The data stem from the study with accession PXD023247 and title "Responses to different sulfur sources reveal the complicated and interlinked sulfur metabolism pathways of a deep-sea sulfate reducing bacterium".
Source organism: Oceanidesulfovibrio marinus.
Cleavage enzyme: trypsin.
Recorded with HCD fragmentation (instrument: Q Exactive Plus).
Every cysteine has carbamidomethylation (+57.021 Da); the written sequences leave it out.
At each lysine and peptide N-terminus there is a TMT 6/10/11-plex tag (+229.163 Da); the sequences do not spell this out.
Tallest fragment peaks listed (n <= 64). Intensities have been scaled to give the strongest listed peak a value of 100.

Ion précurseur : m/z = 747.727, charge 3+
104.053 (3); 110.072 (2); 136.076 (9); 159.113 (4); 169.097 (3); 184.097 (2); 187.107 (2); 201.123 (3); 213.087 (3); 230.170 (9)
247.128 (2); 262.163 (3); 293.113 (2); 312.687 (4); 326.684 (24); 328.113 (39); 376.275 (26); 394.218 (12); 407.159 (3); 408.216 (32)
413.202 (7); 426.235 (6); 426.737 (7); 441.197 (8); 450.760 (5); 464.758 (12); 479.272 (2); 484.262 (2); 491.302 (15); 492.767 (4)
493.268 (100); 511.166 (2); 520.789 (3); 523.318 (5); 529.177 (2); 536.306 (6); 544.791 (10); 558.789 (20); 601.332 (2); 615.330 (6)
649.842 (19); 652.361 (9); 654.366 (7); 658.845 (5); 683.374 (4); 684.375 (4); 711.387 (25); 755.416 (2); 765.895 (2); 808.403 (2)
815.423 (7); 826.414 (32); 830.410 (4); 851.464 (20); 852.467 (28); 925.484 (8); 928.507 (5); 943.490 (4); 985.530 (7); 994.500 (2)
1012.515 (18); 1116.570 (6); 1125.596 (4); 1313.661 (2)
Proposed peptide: VGHEYLGMLSVDGYDK, very high
Chemical formula: C95[13C]8H159N21[15N]2O30S
Explained intensity: 69%
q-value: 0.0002
Protein: Sulfurtransferase TusA family protein (DQK91_16360, A0A6P1ZDI1)
Position in protein: 62-77
Neutral mass: 2240.159 Da
Assigned peaks:
y1	376.275
y2	491.302
y3	654.366
y4	711.387
y5	826.414
y6	925.484
y7	1012.515
y8	1125.596
y10	1313.661
b3	523.318
b3++	262.163
b4	652.361
b4++	326.684
b5	815.423
b5++	408.216
b6	928.507
b6++	464.758
b7	985.530
b7++	493.268
b8	1116.570
b8++	558.789
b9++	615.330
b10++	658.845
b12++	765.895
y5-H2O	808.403
y7-H2O	994.500
b7-H2O++	484.262
b10-H2O++	649.842
internal-SV-CO	159.113
internal-SV-H2O	169.097
internal-SV	187.107
internal-LS	201.123
internal-EY	293.113
immonium M	104.053
immonium H	110.072
immonium Y	136.076
intact tag	230.170